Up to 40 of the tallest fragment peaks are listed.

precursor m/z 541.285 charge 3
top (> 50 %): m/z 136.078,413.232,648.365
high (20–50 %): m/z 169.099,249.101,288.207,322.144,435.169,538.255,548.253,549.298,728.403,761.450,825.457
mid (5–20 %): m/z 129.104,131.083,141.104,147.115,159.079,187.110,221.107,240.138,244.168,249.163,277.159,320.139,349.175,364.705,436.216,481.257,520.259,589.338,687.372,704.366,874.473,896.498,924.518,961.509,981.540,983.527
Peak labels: 129.104 (y1-H2O), 147.115 (y1), 221.107 (a2), 249.101 (b2), 320.139 (b3), 435.169 (b4), 481.257 (y9²⁺), 520.259 (a5), 548.253 (b5), 589.338 (y5), 687.372 (y13²⁺), 704.366 (y6), 874.473 (y8), 961.509 (y9)
Candidate: (pyro)-QHADLISGIDKENAK, probability 99%
Chemical formula: C69H112N20O25
Explained intensity: 24%
Observed mass: 1620.833 Da
Probable co-eluting peptide: TGYIVISSDK (2+, m/z 541.80): 159.079 (b2), 322.144 (b3), 349.175 (y3), 549.298 (y5), 648.365 (y6), 761.450 (y7), 924.518 (y8), 981.540 (y9)

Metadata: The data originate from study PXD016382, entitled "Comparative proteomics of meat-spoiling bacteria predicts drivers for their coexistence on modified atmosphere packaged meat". Recorded for this sample: material: bacterial cells; medium: meat simulation medium; time: exponential growth phase. The protease here was trypsin. The fragmentation method was HCD, and the measurements were made on Q Exactive HF-X.